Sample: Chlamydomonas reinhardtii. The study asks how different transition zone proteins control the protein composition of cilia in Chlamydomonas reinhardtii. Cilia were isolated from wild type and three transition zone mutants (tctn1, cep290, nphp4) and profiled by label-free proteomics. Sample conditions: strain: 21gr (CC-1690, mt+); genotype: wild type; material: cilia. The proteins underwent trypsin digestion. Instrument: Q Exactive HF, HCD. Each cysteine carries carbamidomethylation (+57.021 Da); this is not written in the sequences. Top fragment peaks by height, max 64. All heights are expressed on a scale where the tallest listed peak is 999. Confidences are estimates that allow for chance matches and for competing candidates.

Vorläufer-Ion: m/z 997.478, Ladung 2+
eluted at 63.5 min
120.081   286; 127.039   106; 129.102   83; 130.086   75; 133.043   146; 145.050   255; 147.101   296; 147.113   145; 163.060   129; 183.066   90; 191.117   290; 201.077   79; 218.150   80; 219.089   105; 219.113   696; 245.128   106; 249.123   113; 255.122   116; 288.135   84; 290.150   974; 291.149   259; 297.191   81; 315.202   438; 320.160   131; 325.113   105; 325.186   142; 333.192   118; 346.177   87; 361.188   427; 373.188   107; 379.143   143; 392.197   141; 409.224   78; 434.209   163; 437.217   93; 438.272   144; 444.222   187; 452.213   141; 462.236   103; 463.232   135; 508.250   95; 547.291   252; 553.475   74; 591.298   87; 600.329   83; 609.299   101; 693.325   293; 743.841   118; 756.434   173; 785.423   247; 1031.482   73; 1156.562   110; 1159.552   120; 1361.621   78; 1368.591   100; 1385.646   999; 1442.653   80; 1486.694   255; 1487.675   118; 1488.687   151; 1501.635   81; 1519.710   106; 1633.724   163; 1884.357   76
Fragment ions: y1 (147.113); y2 (218.150); y3 (315.202); y6 (600.329); y7 (756.434); y10 (1159.552); y12 (1385.646); y12^2 (693.325); y13 (1486.694); b2 (219.113); b3 (290.150); b4 (361.188); b5 (508.250); b6 (609.299); y1-H2O (129.102); y1-NH3 (130.086); y3-H2O (297.191); b6-H2O (591.298); a2 (191.117); a4 (333.192); internal FT (249.123); internal AFT (320.160); internal FTP (346.177); internal FAAF (437.217); Imm-F (120.081); Imm-C(cam) (133.043)
Hits:
- AFAAFTPEQCDRPSTPAK | 0.99
Mods: only the fixed ones
Molecular formula: C87H132N24O28S
Monoisotopic mass: 1992.9364 Da
Matched intensity: 56%
Measured neutral mass: 1992.941 Da